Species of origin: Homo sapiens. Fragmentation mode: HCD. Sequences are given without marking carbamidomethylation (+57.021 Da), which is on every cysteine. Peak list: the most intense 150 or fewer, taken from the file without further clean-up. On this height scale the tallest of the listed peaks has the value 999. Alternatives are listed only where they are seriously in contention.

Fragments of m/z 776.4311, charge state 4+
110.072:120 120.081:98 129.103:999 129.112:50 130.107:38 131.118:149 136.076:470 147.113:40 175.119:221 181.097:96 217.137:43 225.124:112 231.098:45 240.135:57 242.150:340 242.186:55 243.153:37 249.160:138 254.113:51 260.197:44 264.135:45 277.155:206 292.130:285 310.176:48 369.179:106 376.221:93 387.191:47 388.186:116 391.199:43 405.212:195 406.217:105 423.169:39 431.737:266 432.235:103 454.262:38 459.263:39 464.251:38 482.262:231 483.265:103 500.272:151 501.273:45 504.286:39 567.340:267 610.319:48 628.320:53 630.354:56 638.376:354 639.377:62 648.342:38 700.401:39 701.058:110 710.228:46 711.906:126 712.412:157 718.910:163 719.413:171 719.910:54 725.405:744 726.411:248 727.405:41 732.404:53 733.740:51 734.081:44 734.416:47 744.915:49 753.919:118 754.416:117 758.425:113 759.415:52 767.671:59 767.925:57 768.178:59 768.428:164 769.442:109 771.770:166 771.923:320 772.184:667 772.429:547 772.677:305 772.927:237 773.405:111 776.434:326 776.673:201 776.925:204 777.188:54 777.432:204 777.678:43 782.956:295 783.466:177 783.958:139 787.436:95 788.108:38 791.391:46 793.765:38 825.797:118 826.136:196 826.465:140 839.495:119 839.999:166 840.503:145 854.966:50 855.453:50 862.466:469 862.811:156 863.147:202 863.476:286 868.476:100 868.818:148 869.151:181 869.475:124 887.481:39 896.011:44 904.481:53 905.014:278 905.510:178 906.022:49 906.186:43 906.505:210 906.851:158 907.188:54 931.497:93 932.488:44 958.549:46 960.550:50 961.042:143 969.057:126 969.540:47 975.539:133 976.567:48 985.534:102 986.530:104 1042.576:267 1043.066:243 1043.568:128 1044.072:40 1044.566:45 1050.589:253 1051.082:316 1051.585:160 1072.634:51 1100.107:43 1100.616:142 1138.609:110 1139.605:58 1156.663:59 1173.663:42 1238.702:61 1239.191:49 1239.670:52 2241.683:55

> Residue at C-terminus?
The residue is arginine (R).

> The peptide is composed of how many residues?
Number of residues: 26.

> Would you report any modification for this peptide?
Modifications to report: none.

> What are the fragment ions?
ion	m/z
y1	175.119
y5	567.340
y6	638.376
y7	725.405
y8	862.466
y8++	431.737
y9	975.539
y10	1138.609
y13++	718.910
y14++	782.956
y15++	839.495
y16++	905.014
y17++	969.057
y18++	1050.589
y19++	1100.107
y19+++	733.740
y20++	1156.663
y21+++	825.797
y22+++	868.476
y23+++	906.186
y24++++	711.906
b3	387.191
b4	500.272
b5	628.320
b6	791.391
b7	904.481
y16-H2O++	896.011
y17-NH3++	960.550
b3-H2O	369.179
b4-H2O	482.262
b5-H2O	610.319
b8-H2O	985.534
b8-NH3	986.530
a2	231.098
prec-H2O++++	771.923
prec-NH3++++	772.184
prec++++	776.434
IQ internal	242.150
KI internal	242.186
YL-CO internal	249.160
QY-CO internal	264.135
YL internal	277.155
QY internal	292.130
YLV internal	376.221
VYQ internal	391.199
IQY internal	405.212
YQM internal	423.169
QYLV internal	504.286
H immonium	110.072
R immonium	129.112
Y immonium	136.076
IQ internal M+1	243.153
IQY internal M+1	406.217
y8++ M+1	432.235
b4-H2O M+1	483.265
b4 M+1	501.273
y6 M+1	639.377
y13++ M+1	719.413
y13++ M+2	719.910
y7 M+1	726.411
prec-NH3++++ M+1	772.429
prec-NH3++++ M+2	772.677
prec-NH3++++ M+3	772.927
y21+++ M+1	826.136
y21+++ M+2	826.465
y15++ M+1	839.999
y15++ M+2	840.503
y8 M+1	863.476
y22+++ M+1	868.818
y22+++ M+2	869.151
y16++ M+1	905.510
y18++ M+1	1051.082
y18++ M+2	1051.585
y10 M+1	1139.605

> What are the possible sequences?
EEKIQYLVYQMLKGLKYIHSAGVVHR, almost certain, 99%